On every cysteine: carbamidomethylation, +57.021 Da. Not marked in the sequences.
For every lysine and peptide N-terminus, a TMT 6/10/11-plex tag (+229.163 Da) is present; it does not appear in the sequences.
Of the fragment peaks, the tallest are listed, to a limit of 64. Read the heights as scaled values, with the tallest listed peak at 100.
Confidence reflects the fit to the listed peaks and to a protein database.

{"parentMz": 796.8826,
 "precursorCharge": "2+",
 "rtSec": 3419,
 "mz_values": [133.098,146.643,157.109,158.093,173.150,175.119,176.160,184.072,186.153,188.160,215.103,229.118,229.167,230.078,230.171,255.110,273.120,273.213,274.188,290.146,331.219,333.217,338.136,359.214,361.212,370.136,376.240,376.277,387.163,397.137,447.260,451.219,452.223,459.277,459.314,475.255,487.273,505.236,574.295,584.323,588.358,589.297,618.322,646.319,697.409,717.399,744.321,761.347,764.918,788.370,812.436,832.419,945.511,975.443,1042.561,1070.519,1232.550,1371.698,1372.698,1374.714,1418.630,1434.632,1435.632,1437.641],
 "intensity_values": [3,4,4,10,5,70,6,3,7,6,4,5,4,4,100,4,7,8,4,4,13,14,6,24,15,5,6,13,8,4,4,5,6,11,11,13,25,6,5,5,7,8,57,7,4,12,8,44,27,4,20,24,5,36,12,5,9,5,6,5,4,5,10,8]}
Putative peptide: MNNGDVDLTNDR, probability 99%
Molecular formula: C60[13C]4H106N19[15N]O25S
Mass error: +2.7 ppm
Share of listed intensity explained: 59%
Taxon: Mus musculus
Observed mass: 1591.751 Da
Order not fixed by the main ion series: V6-D7, T9-N10
Peak identities: {"230.17": "intact tag", "175.12": "y1", "618.32": "y5", "761.35": "b5", "975.44": "b7", "832.42": "y7", "361.21": "b1", "333.22": "a1", "475.26": "b2", "158.09": "y1-NH3", "1232.55": "y11", "589.30": "b3", "744.32": "b5-NH3", "387.16": "y3-NH3", "273.12": "y2-NH3", "646.32": "b4", "505.24": "y4", "1070.52": "b8-H2O", "229.12": "internal DL", "290.15": "y2", "447.26": "a2", "157.11": "y1-H2O", "215.10": "internal DV", "230.08": "internal ND", "788.37": "precursor-NH3^2"}

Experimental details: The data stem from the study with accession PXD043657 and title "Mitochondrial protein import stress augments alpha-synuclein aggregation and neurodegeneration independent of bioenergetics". The analysed material came from Mus musculus. Conditions of this sample: material: spinal cord, Triton X-100 insoluble fraction; extract: 0.5% Triton X-100 insoluble fraction. Proteins were subjected to digestion with trypsin. Acquisition instrument: Orbitrap Fusion Lumos.